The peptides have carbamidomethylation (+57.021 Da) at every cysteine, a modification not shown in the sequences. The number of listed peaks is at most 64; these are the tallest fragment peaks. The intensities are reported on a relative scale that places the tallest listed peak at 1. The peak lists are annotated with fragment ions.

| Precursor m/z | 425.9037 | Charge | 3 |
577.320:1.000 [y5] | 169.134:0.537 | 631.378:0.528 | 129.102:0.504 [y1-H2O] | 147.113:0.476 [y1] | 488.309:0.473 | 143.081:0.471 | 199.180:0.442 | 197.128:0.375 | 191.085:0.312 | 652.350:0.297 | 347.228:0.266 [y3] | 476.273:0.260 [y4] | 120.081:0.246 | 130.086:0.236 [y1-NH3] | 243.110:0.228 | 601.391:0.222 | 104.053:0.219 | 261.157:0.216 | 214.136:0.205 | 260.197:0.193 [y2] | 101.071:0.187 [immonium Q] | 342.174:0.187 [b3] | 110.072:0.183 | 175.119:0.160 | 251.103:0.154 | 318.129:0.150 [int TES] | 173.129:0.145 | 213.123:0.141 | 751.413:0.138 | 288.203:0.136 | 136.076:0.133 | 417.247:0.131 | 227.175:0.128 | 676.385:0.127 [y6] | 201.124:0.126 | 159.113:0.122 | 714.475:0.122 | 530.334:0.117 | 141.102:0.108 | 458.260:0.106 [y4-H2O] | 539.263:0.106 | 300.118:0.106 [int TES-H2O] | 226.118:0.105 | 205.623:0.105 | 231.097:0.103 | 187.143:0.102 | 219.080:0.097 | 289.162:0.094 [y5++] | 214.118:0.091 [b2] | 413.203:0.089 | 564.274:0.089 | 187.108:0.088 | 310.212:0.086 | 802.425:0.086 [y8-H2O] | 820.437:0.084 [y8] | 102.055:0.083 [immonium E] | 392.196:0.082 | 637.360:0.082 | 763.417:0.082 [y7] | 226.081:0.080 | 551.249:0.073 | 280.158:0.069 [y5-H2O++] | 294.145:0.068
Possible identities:
- VNQIGSVTESIK via the M+1 peak, strong, 90%
Modified residues: none
Elemental formula: C54H95N15O20
Calculated monoisotopic mass: 1273.6878 Da
Explained intensity: 35%
Bond coverage: 10 of 11

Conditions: The analysed material came from Nematostella vectensis. Proteolytic enzyme: trypsin. MS used: Q Exactive. The software merged each recognised isotope cluster into one peak at charge 1.